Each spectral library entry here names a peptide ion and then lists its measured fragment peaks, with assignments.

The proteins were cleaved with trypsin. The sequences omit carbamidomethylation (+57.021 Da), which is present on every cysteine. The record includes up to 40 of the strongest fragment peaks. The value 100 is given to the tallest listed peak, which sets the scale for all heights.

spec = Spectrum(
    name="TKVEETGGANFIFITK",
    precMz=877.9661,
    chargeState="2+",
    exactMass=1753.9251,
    peaks=[
    (230.142, 1),
    (238.148, 1),
    (256.165, 2),
    (329.213, 1, "b3"),
    (385.199, 1),
    (413.256, 2),
    (458.262, 1, "b4"),
    (465.594, 2),
    (508.310, 1, "y4"),
    (535.706, 2),
    (551.274, 2),
    (559.267, 2, "b11-NH3(2+)"),
    (579.293, 2),
    (587.305, 4, "b5"),
    (589.305, 2),
    (597.277, 2),
    (621.398, 3, "y5"),
    (688.347, 6, "b6"),
    (690.322, 2),
    (698.341, 2),
    (724.315, 2),
    (740.669, 1),
    (745.361, 2, "b7"),
    (750.446, 2, "y6-H2O"),
    (772.328, 1),
    (802.381, 2, "b8"),
    (804.899, 4),
    (804.919, 4, "b15(2+)"),
    (819.920, 1),
    (827.443, 3, "y15(2+)"),
    (828.950, 2),
    (845.442, 1),
    (869.962, 1),
    (882.542, 2),
    (883.074, 1),
    (883.531, 2),
    (1067.586, 2, "y10"),
    (1106.548, 2),
    (1315.696, 1),
    (1754.928, 100, "precursor")
]
)
Probability: 99%